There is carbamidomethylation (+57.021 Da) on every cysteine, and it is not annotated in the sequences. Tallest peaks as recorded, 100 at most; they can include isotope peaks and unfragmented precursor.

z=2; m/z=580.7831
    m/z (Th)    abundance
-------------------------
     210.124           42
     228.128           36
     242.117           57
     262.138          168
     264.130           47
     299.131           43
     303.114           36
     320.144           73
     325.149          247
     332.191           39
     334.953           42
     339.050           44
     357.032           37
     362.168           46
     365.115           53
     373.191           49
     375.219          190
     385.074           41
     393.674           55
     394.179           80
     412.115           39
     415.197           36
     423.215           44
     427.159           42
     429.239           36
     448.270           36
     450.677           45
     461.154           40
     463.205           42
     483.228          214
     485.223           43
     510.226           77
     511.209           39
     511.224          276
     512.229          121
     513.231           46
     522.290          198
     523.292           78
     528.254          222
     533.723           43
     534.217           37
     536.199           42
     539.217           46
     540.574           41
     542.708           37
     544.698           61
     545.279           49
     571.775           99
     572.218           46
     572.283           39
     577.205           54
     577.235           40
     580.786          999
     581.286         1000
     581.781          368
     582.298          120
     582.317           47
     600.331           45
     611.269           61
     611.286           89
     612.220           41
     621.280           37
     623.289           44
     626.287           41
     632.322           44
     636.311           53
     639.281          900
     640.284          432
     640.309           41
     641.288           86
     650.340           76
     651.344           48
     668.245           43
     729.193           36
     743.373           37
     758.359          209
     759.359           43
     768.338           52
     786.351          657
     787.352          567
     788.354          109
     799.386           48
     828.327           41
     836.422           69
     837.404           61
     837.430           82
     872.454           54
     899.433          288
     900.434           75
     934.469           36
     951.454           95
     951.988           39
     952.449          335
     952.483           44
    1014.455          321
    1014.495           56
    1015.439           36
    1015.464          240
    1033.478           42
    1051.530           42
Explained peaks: y2 262.138, y3 375.219, y4 522.290, y5 650.340, y6 836.422, b3 325.149, b4 511.224, b5 639.281, b6 786.351, b7 899.433, b8 1014.455, y5-H2O 632.322, b5-H2O 621.280, b6-H2O 768.338, a4 483.228, a5 611.286, a6 758.359, p-H2O²⁺ 571.775, p²⁺ 580.786, int(VNWQ) 528.254, b4 M+1 512.229, b4 M+2 513.231, y4 M+1 523.292, p²⁺ M+1 581.286, b5 M+1 640.284, b5 M+2 641.288, y5 M+1 651.344, a6 M+1 759.359, b6 M+1 787.352, b6 M+2 788.354, b7 M+1 900.434, b8 M+1 1015.464
Best candidate: [-17.0265]-QVNWQFIDK
Confidence in the match: 0.98
Competing matches: none found
Mods: cyclisation to pyroglutamate on the N-terminus
Molecular formula: C55H77N13O15
Theoretical neutral mass: 1159.5662 Da
Mass error: -12.5 ppm
Intensity explained: 68%
Backbone bonds with an ion: 6 of 8
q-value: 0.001
Neutral mass: 1159.552 Da
Residues the ladder does not order: Q1-N3

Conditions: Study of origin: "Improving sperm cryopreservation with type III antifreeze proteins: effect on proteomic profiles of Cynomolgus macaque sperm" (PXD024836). Proteolytic enzyme: trypsin. Spectra from timsTOF Pro.